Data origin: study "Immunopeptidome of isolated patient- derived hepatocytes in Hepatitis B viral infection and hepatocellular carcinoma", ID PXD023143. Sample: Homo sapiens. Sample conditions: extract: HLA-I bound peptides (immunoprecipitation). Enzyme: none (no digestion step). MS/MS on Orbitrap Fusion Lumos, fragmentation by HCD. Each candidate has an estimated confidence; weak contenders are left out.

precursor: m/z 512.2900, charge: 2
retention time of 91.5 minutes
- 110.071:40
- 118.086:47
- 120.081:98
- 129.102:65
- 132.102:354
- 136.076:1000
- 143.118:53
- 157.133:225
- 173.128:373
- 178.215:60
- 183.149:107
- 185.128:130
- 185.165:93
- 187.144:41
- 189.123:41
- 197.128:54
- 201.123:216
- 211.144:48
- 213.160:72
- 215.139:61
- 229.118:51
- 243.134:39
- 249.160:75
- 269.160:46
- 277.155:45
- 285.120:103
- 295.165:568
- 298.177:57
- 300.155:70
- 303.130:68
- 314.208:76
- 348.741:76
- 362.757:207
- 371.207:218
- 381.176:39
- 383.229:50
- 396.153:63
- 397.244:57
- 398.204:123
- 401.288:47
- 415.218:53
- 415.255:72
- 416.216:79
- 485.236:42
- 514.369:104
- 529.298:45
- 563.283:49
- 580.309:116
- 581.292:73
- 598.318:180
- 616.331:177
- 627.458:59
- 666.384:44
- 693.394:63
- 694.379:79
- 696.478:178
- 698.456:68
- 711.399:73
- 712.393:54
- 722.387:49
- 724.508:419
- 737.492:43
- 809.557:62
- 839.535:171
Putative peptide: SLLTNSIYL 99%
Molecular formula: C47H78N10O15
Precursor mass error: +0.6 ppm
Protein's organism: Homo sapiens
Precursor neutral mass: 1022.565 Da
Order not fixed by the main ion series: S1-L2
Fragment ions:
132.102,y1+ +L
295.165,y2+ +Y
201.123,b2+ +SL
314.208,b3+ +L
415.255,b4+ +T
529.298,b5+ +N
616.331,b6+ +S
277.155,y2-H2O+
397.244,b4-H2O+
598.318,b6-H2O+
711.399,b7-H2O+
712.393,b7-NH3+
173.128,a2+
187.144,internal LT-CO
197.128,internal LT-H2O
215.139,internal LT
285.120,internal TNS-H2O
303.130,internal TNS
416.216,internal LTNS
136.076,imm(Y)